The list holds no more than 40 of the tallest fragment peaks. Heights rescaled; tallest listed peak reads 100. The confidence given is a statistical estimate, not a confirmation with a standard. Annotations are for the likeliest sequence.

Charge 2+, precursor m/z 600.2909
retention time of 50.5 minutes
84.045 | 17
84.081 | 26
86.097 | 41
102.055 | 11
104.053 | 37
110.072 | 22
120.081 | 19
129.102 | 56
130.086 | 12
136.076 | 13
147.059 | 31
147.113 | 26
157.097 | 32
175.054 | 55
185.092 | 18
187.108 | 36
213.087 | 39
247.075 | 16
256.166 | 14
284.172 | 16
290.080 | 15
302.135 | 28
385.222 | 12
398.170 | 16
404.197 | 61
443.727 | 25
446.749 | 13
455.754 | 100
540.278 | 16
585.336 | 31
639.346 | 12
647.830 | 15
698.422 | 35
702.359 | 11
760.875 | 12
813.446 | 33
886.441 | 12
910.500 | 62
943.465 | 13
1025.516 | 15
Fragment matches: 147.113 y1 +K, 284.172 y2 +H, 385.222 y3 +T, 585.336 y5 +SL, 698.422 y6 +L, 813.446 y7 +D, 910.500 y8 +P, 455.754 y8++, 175.054 b1 +[Carbamyl]-M, 290.080 b2 +D, 129.102 y1-H2O, 130.086 y1-NH3, 446.749 y8-H2O++, 147.059 a1, 185.092 internal DP-CO, 213.087 internal DP, 84.081 Imm-K-NH3, 86.097 Imm-L/I, 104.053 Imm-M, 110.072 Imm-H
What it could be: {"[Carbamyl]-MDPDLSLTHK": "99%"}
PTMs: carbamylation on the N-terminus
Theoretical neutral mass: 1198.5652 Da
Mass error: +1.7 ppm

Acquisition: Taxon: Homo sapiens. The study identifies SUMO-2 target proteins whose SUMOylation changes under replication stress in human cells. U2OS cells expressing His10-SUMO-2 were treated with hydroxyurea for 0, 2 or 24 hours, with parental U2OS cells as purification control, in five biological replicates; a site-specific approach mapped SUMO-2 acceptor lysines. The sample: strain: U2OS; treatment: untreated; time: 0 h; extract: His10-SUMO-2 conjugate purification (denaturing). Enzyme used for proteolysis: trypsin. Fragmentation was carried out by HCD.